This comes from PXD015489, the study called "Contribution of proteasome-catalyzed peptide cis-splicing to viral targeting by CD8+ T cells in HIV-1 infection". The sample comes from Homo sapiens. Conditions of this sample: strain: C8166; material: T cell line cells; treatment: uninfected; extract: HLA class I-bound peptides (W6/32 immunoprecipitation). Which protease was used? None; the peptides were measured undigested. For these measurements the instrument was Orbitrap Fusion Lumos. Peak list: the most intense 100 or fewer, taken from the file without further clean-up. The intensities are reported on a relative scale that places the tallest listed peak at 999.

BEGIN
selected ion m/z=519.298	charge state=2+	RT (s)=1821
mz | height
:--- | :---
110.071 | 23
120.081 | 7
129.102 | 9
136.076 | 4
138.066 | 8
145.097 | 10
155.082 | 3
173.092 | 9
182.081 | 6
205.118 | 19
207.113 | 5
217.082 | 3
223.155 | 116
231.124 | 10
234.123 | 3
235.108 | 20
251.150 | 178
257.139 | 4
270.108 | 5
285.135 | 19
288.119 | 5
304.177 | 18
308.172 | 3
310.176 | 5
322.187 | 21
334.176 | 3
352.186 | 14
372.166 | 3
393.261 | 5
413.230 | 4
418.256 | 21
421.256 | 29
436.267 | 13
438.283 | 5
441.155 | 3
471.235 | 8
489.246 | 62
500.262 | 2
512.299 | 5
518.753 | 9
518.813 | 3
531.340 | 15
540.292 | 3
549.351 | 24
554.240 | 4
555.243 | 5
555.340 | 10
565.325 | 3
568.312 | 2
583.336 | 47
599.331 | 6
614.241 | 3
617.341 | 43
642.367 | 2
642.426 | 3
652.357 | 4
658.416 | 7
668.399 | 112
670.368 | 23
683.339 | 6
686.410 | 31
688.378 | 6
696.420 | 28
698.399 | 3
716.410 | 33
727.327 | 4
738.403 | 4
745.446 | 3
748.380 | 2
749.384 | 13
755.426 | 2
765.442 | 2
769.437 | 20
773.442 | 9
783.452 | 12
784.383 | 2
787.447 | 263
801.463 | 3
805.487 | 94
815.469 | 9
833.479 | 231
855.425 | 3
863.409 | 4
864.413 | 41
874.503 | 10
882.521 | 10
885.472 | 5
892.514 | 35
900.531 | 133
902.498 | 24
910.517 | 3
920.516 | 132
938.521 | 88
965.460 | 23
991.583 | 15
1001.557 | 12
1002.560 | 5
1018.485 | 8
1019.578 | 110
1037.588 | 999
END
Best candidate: HLAVKHFSV (0.99)
Mods: none; Calculated mass: 1036.5818 Da; Matched intensity: 81%; Backbone bonds with an ion: 8 of 8
Fragment ions: immonium H = 110.071, immonium F = 120.081, y2 = 205.118, int FS-CO = 207.113, a2 = 223.155, int FS = 235.108, b2 = 251.150, int HF-CO = 257.139, int HF = 285.135, b3-H2O = 304.177, b3 = 322.187, y3-H2O = 334.176, y3 = 352.186, int HFS = 372.166, a4 = 393.261, int KHF = 413.230, b4 = 421.256, int AVKH = 436.267, y4-H2O = 471.235, y4 = 489.246, int KHFS = 500.262, int VKHF = 512.299, b5-H2O = 531.340, b5 = 549.351, y5-H2O = 599.331, y5 = 617.341, a6 = 658.416, b6-H2O = 668.399, b6 = 686.410, y6-H2O = 698.399, y6 = 716.410, y7-H2O = 769.437, y7 = 787.447, a7 = 805.487, b7-H2O = 815.469, b7 = 833.479, y8-H2O = 882.521, a8 = 892.514, y8 = 900.531, b8-H2O = 902.498, b8 = 920.516, precursor = 1037.588